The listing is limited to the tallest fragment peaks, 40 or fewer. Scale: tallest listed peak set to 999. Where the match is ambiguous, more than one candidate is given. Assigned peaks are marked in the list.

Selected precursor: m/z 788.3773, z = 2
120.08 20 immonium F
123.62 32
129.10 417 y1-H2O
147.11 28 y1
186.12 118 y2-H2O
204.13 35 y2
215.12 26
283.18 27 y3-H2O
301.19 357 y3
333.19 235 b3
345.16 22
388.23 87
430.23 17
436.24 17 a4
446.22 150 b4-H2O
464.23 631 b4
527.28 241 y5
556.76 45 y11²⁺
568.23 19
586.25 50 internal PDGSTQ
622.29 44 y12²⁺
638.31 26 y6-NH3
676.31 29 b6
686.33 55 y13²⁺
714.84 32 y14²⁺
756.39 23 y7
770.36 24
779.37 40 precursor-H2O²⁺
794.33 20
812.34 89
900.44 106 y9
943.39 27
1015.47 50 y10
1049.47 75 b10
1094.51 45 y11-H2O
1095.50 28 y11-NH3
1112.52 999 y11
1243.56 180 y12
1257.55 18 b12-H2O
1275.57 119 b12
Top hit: FGKMPDGSTQPEPGK
Posterior probability: 99%
Modified residues: none; Formula: C68H106N18O23S; Share of listed intensity explained: 92%; Backbone bonds with an ion: 11 of 14; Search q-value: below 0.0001; Protein: Glycoside hydrolase family 2 sugar binding (Amuc_0290, B2UMS6); Protein positions: 42-56; Order not shown by the fragments: G7-S8, T9-Q10, P11-E12

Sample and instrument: Species sampled: Akkermansia muciniphila ATCC BAA-835. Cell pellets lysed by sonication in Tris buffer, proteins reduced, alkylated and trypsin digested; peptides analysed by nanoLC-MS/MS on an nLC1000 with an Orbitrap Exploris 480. Experimental condition: strain: MucT (ATCC BAA-835); material: cells; medium: basal medium; treatment: vehicle control; time: 21 h. Digestion of the proteins employed trypsin. Data were collected with HCD fragmentation on Orbitrap Exploris 480.